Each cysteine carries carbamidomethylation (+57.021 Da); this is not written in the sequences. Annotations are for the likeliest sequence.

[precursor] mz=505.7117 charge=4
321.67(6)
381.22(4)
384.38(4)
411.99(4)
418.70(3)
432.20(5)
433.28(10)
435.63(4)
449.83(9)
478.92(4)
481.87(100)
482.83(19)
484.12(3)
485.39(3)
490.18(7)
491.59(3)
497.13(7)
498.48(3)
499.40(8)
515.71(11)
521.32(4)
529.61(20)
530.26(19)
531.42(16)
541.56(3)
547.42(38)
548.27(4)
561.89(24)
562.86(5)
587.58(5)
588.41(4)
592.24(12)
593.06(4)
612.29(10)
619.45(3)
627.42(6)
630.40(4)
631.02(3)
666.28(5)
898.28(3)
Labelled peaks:
481.87	y8^2
547.42	y13^3
561.89	y9^2
529.61	b8^2
612.29	y15^3
433.28	y7^2
449.83	b7^2
627.42	y10^2
432.20	y3
666.28	y5
381.22	b3
898.28	b7
Matches:
- WGHPCEMCPAQPHPCR (confidence 99%)
PTMs: only the fixed ones | Chemical formula: C84H122N28O23S4 | Theoretical neutral mass: 2018.8120 Da | Share of listed intensity explained: 57% | Bonds covered: 8 of 15 | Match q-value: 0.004 | Protein: Fibrillin-1 (FBN1, P35555) | Residues: 217-232 | Neutral mass: 2018.818 Da | Cleavage: one end was not made by the enzyme

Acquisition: Biological source: Homo sapiens. The sample: material: epiretinal membrane; clinical group: idiopathic epiretinal membrane. Digestion enzyme: trypsin. Mass spectrometer: Orbitrap Fusion. Fragmentation method: CID. The fragment scans are low resolution (about ±0.5 m/z).